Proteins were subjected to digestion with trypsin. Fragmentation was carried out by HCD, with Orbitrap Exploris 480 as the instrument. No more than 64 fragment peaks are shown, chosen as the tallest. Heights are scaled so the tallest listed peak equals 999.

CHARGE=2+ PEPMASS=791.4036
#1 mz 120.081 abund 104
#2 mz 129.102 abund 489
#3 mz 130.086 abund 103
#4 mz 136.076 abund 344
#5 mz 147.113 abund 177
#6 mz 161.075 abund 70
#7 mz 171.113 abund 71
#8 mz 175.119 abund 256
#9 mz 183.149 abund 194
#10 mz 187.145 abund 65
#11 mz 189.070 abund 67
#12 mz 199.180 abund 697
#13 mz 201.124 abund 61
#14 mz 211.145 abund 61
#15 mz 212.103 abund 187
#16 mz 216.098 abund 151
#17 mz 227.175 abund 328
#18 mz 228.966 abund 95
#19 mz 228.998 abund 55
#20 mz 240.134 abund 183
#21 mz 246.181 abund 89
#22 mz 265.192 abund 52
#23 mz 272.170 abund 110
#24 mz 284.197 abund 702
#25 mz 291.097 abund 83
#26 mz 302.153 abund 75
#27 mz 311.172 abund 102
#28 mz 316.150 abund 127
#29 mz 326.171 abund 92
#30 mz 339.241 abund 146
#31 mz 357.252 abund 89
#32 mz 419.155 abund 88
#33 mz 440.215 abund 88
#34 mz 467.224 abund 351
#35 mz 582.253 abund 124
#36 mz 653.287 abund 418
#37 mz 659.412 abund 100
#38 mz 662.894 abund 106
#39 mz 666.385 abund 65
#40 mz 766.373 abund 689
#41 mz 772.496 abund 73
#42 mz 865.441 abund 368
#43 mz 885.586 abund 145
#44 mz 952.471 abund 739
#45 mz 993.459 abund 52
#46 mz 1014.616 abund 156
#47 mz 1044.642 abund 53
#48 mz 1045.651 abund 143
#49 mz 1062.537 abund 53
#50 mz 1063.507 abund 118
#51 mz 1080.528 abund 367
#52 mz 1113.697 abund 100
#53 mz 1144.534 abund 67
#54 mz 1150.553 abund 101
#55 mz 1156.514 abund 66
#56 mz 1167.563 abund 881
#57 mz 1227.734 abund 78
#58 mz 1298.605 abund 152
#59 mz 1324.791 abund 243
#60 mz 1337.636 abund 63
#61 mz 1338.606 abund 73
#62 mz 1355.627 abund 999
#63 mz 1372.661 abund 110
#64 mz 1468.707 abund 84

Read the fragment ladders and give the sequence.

The neutral mass is 1580.793 Da for the 2+ precursor at m/z 791.4036.

The y-ion series, read from the C-terminus, with a start of 19.018 (water plus a proton):
y1 175.119: +156.101 = R
y3 467.224: +292.105 = a gap that may be E + Y (this step gives no order)
y4 582.253: +115.029 = D
y5 653.287: +71.034 = A
y6 766.373: +113.086 = L/I
y7 865.441: +99.068 = V
y8 952.471: +87.030 = S
y9 1080.528: +128.057 = Q
y10 1167.563: +87.035 = S
y11 1298.605: +131.042 = M
y12 1355.627: +57.022 = G
y13 1468.707: +113.080 = L/I
Taking the last y ion from MH+ leaves 113.09 = L/I

b ions, from the N-terminus, starting at a proton (1.007):
b2 227.175: +226.168 = maybe L/I + L/I
b3 284.197: +57.022 = G

Reading, N- to C-terminus: LLGMSQSVLAD[gap 292.105]R (unresolved stretches are given as masses). Mass does not tell L from I, so L stands for either.

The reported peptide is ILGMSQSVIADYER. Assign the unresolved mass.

292.105: YE, 292.106 by calculation
The whole peptide comes to 1580.787 Da, against 1580.793 measured.

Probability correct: 0.99
Interpreted peaks: 175.119 -> y1, 467.224 -> y3, 582.253 -> y4, 653.287 -> y5, 766.373 -> y6, 865.441 -> y7, 952.471 -> y8, 1080.528 -> y9, 1167.563 -> y10, 1298.605 -> y11, 1355.627 -> y12, 1468.707 -> y13, 227.175 -> b2, 284.197 -> b3, 1063.507 -> y9-NH3, 1338.606 -> y12-NH3, 199.180 -> a2, 161.075 -> internal-GM-CO, 171.113 -> internal-LG, 189.070 -> internal-GM, 216.098 -> internal-SQ, 302.153 -> internal-LGM, 136.076 -> immonium Y
Apparently also in the isolation window: EKPNVELILNSVVK, 2+, precursor 791.46. Ions: 147.113 -> y1, 246.181 -> y2, 659.412 -> y6, 772.496 -> y7, 1014.616 -> y9, 1227.734 -> y11, 1324.791 -> y12